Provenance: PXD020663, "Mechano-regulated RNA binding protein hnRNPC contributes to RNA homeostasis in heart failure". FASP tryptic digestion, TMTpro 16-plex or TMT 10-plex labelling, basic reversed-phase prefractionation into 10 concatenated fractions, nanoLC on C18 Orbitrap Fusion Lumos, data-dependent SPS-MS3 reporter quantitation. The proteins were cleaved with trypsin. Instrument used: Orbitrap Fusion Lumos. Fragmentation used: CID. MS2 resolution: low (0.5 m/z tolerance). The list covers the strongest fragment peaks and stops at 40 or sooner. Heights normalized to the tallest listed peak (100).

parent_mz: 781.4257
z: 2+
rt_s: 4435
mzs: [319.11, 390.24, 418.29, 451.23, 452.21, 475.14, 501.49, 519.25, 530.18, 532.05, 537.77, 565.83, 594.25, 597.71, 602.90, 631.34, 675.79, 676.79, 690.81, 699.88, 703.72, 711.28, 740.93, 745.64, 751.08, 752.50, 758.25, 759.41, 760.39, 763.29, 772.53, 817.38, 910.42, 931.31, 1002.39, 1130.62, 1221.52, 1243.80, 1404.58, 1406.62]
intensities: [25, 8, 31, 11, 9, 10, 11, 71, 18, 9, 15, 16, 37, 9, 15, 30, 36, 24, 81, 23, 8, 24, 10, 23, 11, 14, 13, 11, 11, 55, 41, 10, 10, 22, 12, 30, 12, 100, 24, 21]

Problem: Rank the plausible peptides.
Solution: (+304.21)-NLVWNAGALHY (confidence 99%)

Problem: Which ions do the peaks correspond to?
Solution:
319.11	y(2)
931.31	y(8)
817.38	b(4)
1002.39	b(6)
1130.62	b(8)
1243.80	b(9)
690.81	b(10)++
631.34	y(6) or b(3)
772.53	parent-H2O++

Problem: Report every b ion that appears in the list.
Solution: b4, b6, b8, b9 and b10.

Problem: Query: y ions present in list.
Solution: y2 and y8.

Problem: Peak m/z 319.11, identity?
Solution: m/z 319.11 corresponds to y(2), i.e. the last 2 residues (HY), charge 1+.

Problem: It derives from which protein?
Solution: Collagen alpha-1(VI) chain (COL6A1, P12109), residues 83 to 93.